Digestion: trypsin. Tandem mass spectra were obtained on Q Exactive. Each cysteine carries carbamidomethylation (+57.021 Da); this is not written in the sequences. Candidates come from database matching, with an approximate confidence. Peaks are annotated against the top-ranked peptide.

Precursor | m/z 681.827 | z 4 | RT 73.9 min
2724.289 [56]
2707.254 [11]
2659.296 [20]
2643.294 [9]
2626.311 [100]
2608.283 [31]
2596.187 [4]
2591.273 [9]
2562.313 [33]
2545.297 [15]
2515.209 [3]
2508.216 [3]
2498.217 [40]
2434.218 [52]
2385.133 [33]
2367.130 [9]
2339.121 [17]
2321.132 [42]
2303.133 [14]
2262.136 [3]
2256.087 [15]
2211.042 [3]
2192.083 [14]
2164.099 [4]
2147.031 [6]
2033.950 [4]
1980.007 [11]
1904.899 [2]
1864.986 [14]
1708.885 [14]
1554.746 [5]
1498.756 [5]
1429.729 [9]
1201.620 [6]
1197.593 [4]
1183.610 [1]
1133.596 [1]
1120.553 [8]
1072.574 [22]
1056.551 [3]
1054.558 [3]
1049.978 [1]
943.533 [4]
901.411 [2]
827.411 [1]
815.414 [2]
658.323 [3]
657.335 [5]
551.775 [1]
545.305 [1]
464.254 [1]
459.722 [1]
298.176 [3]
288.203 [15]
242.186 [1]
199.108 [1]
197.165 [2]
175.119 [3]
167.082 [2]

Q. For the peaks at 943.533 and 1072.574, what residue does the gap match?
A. With a residue mass of 129.043, glutamate (E) matches the gap of 129.041.

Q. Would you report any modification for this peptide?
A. Yep: oxidation on M4 and phosphorylation on S10.

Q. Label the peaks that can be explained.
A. y1 +R 175.119; y2 +L 288.203; y4 +QE 545.305; y7 +REL 943.533; y8 +E 1072.574; y9 +E 1201.620; y11 +VE 1429.729; y20 2596.187; b2 +KL 242.186; b7^2 459.722; y8-H2O 1054.558; y9-H2O 1183.610; y12-H3PO4 1498.756; y14-H3PO4 1708.885; y15-H3PO4 1864.986; y16-H3PO4 1980.007; y18-H3PO4 2256.087; y19-H3PO4 2385.133; y20-H3PO4 2498.217; b7-NH3 901.411; b10-H3PO4 1197.593; b13-H3PO4 1554.746; b19-H3PO4 2339.121; parent-H3PO4^4 657.335; parent 2724.289

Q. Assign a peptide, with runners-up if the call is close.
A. KLEM[+15.9949]EDRPLS[+79.9663]VEEERELQELR
Reliability: 0.99
Other contenders: nothing close